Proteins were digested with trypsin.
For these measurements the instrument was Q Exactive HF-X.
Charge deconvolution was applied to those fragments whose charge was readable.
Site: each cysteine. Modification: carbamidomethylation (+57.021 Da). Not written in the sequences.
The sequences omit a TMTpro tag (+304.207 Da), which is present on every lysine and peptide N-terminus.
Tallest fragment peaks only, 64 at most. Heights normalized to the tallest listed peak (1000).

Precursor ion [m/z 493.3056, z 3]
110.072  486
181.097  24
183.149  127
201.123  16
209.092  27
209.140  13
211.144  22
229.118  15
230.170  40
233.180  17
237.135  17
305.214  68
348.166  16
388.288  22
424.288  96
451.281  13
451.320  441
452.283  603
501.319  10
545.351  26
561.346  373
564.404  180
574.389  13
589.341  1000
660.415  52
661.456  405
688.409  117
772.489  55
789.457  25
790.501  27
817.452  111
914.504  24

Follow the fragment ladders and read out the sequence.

Precursor neutral mass is 1476.895 Da (m/z 493.3056, charge state 3+).

y ladder, read from the C-terminal end, beginning with water plus a proton (19.018):
y1 451.320: +432.302 = K(+304.21)
y2 564.404: +113.084 = L/I
y3 661.456: +97.052 = P
y4 790.501: +129.045 = E
Mass difference, last y ion to MH+: 687.40 = a gap, left open

In the b series, reading runs from the N-terminus and begins at a proton (1.007):
b1 452.283: +451.276 = F with the terminal +304.21
b2 589.341: +137.058 = H
b3 688.409: +99.068 = V
b4 817.452: +129.043 = E
b5 914.504: +97.052 = P
MH+ - H2O - last b ion: 545.39 = maybe K(+304.21) + L/I; order not shown

FHVEPIK, calculated mass 1476.895 Da, is the peptide that was matched. The mass differences alone cannot distinguish L from I.

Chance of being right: 99%
Identified fragments: 110.072 (imm(H)); 183.149 (int(PI-CO)); 201.123 (int(VE-CO)); 209.140 (int(HV-CO)); 211.144 (int(PI)); 229.118 (int(VE)); 237.135 (int(HV)); 305.214 (whole tag); 424.288 (a_1); 451.320 (y_1); 452.283 (b_1); 561.346 (a_2); 564.404 (y_2); 589.341 (b_2); 660.415 (a_3); 661.456 (y_3); 688.409 (b_3); 772.489 (y_4-H2O); 789.457 (a_4); 790.501 (y_4); 817.452 (b_4); 914.504 (b_5)